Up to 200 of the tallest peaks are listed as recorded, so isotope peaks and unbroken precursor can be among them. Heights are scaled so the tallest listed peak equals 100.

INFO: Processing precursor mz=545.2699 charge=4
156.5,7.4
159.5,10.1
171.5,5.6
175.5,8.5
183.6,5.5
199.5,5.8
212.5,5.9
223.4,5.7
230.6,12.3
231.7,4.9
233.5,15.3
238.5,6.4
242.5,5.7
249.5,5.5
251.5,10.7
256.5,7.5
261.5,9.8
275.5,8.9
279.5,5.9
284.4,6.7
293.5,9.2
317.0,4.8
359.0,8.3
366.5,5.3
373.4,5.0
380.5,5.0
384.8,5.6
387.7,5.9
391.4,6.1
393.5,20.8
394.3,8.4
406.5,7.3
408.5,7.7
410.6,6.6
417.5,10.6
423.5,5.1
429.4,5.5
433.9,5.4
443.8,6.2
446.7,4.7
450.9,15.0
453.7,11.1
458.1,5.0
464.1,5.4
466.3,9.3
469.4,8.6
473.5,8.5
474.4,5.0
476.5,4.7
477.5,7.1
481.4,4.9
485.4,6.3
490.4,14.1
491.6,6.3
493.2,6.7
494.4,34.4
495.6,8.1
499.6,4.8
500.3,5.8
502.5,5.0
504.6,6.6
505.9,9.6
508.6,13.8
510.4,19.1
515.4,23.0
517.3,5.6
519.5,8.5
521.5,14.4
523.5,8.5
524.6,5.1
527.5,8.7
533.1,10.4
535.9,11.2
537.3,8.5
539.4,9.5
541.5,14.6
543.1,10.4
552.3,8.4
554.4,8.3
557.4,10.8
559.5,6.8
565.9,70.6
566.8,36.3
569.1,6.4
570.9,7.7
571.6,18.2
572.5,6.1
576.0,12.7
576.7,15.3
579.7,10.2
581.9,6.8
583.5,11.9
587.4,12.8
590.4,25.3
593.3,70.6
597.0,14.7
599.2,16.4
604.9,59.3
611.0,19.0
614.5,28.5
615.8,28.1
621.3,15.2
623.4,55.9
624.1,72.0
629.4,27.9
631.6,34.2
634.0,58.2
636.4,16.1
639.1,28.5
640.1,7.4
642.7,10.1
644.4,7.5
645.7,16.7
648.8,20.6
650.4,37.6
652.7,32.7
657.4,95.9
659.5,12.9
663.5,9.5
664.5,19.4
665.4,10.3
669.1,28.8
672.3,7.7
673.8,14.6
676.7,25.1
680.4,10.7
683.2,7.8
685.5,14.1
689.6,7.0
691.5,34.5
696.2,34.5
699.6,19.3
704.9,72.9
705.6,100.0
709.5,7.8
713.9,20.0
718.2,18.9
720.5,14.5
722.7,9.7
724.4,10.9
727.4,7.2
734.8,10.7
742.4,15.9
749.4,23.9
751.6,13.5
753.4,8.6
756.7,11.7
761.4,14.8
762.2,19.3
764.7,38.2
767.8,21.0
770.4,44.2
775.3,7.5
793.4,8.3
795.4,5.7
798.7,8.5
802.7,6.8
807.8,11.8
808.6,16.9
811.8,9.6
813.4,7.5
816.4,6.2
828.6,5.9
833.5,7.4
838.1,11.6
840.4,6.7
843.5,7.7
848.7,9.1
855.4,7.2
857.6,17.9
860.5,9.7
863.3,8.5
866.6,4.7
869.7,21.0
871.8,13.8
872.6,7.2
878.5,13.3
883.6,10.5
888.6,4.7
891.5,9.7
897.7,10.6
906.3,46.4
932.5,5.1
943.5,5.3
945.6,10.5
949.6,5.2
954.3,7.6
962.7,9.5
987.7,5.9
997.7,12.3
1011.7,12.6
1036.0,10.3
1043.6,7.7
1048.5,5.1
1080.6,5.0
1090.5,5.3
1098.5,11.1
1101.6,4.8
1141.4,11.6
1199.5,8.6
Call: HIDGAYIYDTEDQVGRAVR
Confidence: 50%
Alternative assignments: HIDGAYLYDTEDQVGRAVR [50%]
Measured neutral mass: 2177.050 Da
Fragment assignments, taking the likeliest candidate:
b5: 494.4
b5 isotope: 495.6
y9^2: 515.4
y10^2: 565.9
y11^2: 623.4
y6 or b6: 657.4
y12^2: 704.9
b13^2 or y13^2: 761.4
b7: 770.4
y15^2: 878.5
b9: 1048.5

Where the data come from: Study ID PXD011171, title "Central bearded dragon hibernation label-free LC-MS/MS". The sample analysed here came from Pogona vitticeps. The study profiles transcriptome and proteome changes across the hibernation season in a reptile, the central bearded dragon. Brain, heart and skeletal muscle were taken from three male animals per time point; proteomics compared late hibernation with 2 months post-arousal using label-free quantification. Tissue homogenized in RIPA buffer with protease inhibitors, trypsin digestion, nanoLC C18 60 min gradient, Orbitrap Fusion Lumos positive DDA, HCD with ion-trap MS2, label-free quantification, Mascot search. The protease here was trypsin. Measurements were performed with Orbitrap Fusion Lumos as the instrument. MS2 resolution: low (0.5 m/z tolerance).